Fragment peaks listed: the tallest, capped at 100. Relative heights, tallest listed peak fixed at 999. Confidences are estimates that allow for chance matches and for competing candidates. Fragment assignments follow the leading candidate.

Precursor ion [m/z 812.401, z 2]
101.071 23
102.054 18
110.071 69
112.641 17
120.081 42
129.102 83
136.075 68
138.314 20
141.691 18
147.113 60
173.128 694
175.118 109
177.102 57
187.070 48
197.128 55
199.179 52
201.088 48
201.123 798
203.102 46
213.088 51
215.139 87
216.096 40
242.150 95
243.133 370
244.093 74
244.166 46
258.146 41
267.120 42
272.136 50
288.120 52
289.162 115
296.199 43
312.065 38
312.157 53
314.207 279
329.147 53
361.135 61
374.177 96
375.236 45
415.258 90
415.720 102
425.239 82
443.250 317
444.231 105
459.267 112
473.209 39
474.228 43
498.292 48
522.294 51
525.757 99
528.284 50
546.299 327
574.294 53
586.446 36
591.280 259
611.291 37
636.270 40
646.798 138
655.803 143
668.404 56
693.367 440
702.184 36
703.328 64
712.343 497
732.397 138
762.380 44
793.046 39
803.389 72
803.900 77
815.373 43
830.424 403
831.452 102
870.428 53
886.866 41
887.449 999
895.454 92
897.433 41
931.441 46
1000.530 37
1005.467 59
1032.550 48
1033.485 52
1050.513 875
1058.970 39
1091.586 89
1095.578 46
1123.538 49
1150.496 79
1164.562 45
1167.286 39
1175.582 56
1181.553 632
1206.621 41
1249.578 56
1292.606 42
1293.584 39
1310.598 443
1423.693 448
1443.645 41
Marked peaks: 175.118 (y1), 289.162 (y2), 459.267 (y4), 546.299 (y5), 693.367 (y6), 830.424 (y7), 415.720 (y7++), 887.449 (y8), 444.231 (y8++), 1050.513 (y9), 525.757 (y9++), 1181.553 (y10), 591.280 (y10++), 1310.598 (y11), 655.803 (y11++), 1423.693 (y12), 712.343 (y12++), 201.123 (b2), 314.207 (b3), 443.250 (b4), 574.294 (b5), 931.441 (b8), 272.136 (y2-NH3), 528.284 (y5-H2O), 870.428 (y8-NH3), 1033.485 (y9-NH3), 1293.584 (y11-NH3), 646.798 (y11-H2O++), 703.328 (y12-H2O++), 296.199 (b3-H2O), 425.239 (b4-H2O), 173.128 (a2), 415.258 (a4), 803.389 (precursor-H2O++), 803.900 (precursor-NH3++), 215.139 (int. LE-CO), 243.133 (int. LE), 258.146 (int. SGI), 374.177 (int. LEM), 102.054 (immonium E), 110.071 (immonium H), 120.081 (immonium F), 136.075 (immonium Y)
Ranked matches:
1. TVLEMYGHFSGINR | secure, 99%
Modified residues: none | Molecular formula: C72H110N20O21S | Theoretical neutral mass: 1622.7875 Da | Matched intensity: 78% | Backbone bonds with an ion: 11 of 13 | Residues the ladder does not order: T1-V2, G11-I12

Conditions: Sample details: run type: standard. Fragmentation | HCD. The sample consists of synthetic peptides.